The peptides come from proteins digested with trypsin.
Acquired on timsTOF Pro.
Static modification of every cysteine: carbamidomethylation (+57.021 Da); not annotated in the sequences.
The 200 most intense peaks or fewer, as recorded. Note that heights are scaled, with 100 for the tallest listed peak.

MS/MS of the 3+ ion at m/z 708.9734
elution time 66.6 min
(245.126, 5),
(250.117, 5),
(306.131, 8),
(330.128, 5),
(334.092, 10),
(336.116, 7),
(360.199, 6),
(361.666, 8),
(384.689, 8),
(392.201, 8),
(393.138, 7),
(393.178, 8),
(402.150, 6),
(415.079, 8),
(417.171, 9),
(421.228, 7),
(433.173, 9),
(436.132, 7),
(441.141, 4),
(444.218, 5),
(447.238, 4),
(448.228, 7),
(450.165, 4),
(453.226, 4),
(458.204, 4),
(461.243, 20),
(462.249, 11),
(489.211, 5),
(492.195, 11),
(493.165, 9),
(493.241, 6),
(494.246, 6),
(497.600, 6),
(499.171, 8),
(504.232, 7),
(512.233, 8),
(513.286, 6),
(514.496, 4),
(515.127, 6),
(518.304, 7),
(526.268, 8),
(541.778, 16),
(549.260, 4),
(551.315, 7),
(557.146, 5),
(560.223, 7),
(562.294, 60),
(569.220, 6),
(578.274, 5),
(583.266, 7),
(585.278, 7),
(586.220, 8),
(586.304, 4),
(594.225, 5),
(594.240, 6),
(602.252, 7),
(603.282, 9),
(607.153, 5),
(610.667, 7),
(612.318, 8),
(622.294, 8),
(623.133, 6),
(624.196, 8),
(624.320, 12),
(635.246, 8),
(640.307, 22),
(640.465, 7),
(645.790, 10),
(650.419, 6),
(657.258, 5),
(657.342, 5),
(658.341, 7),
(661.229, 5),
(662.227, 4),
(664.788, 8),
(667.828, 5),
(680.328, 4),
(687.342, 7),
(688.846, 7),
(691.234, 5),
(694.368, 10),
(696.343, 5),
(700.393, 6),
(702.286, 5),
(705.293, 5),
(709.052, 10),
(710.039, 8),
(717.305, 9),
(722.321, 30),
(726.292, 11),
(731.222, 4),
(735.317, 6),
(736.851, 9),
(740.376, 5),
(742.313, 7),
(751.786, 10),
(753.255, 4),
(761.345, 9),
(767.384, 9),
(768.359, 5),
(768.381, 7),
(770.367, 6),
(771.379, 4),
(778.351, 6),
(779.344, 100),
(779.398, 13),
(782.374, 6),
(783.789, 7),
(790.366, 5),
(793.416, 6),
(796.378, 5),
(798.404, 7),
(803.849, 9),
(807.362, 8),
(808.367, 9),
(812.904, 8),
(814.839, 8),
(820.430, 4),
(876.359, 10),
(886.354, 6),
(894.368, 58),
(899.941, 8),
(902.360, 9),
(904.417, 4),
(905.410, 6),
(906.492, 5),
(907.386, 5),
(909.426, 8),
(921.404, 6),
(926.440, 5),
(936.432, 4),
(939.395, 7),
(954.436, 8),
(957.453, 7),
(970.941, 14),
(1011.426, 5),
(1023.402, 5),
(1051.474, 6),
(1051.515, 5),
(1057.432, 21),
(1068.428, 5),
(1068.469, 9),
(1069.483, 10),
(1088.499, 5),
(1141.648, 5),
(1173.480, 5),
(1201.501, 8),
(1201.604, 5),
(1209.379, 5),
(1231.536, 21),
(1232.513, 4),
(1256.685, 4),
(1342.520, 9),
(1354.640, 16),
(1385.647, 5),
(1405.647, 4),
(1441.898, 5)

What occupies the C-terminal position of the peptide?
Arginine, symbol R.

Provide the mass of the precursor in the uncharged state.
2123.898 Da, calculated as (m/z − 1.00728) × 3.

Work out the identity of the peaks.
779.344 = y7; 562.294 = y5; 894.368 = y8; 722.321 = y6; 640.307 = b5; 1231.536 = b10; 1057.432 = y9; 461.243 = y4; 462.249 = y4 M+1; 876.359 = y8-H2O; 1068.469 = b9; 761.345 = y7-H2O; 808.367 = b7-NH3; 392.201 = b3; 622.294 = b5-H2O; 954.436 = b8; 361.666 = y6^2; 612.318 = a5; 336.116 = internal YDG; 393.138 = internal NYD; 493.241 = b4; 360.199 = y3; 245.126 = b2; 705.293 = y6-NH3; 444.218 = y4-NH3; 768.359 = b6; 926.440 = a8; 740.376 = a6; 936.432 = b8-H2O

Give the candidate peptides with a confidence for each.
FPFTFQGENYDGCTTQGR
ID confidence: 0.99
Lower-ranked matches: none

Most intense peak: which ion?
mz=779.344; ion=y7; description=the last 7 residues (GCTTQGR), charge 1+